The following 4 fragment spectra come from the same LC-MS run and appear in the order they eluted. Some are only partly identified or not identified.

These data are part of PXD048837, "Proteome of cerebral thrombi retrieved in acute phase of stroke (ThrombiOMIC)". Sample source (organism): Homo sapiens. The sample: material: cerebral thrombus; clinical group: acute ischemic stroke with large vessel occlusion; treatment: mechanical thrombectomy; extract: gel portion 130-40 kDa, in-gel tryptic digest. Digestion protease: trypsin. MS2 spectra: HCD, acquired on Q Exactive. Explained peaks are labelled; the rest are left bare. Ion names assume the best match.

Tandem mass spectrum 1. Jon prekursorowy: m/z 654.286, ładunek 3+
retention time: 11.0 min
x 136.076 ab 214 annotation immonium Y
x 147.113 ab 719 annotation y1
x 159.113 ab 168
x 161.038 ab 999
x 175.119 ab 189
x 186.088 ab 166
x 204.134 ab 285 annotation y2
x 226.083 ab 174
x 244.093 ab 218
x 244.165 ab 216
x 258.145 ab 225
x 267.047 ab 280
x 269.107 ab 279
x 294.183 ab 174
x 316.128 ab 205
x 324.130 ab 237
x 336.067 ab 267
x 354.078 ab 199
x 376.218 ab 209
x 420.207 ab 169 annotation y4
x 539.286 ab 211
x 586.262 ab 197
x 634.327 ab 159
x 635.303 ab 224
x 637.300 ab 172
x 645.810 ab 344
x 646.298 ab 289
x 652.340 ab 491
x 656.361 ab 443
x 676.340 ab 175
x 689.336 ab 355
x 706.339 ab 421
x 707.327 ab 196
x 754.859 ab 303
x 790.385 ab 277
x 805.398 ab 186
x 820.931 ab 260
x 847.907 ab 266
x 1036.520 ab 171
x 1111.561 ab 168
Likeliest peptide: GVC(+71.04)EETSGAYEKTDTDGK
Probability: 0.55
Other contenders: none in contention

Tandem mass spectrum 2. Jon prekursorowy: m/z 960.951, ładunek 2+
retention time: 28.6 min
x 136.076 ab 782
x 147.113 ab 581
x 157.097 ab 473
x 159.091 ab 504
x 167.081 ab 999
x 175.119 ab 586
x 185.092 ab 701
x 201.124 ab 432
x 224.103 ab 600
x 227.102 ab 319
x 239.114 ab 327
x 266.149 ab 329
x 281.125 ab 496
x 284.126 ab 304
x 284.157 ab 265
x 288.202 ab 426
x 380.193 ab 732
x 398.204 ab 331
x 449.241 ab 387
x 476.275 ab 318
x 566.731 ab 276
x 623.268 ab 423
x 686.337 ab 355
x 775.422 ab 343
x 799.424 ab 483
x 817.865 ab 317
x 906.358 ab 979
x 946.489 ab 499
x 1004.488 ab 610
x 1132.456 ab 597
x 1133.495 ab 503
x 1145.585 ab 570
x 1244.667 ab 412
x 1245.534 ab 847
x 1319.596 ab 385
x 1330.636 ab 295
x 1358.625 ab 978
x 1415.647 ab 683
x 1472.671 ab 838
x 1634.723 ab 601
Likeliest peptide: none found

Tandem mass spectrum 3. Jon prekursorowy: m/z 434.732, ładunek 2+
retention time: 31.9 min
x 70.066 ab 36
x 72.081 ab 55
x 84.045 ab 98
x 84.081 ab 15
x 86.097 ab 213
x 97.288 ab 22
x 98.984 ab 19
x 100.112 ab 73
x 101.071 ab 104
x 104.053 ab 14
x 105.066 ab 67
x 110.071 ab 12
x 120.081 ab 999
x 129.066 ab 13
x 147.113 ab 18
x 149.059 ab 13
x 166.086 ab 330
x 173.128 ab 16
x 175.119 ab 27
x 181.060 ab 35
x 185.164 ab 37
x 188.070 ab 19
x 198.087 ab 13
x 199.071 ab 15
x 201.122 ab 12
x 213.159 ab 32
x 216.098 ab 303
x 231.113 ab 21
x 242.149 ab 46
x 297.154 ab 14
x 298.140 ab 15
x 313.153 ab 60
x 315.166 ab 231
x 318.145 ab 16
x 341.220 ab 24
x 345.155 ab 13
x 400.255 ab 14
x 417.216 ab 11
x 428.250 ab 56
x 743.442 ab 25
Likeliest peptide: unassigned

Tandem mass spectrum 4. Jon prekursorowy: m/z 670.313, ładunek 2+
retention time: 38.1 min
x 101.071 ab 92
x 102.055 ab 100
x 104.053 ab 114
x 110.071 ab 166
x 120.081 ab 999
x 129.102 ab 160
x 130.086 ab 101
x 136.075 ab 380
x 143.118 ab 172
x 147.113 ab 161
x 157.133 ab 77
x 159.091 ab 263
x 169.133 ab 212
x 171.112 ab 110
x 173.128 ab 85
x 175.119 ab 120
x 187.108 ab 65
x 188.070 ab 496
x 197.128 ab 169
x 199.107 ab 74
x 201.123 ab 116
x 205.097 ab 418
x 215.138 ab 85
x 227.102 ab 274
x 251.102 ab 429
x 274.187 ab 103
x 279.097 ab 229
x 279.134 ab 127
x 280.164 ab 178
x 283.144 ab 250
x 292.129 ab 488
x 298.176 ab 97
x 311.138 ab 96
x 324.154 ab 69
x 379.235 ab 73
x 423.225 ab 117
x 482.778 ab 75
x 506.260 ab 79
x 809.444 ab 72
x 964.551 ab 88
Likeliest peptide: no reliable match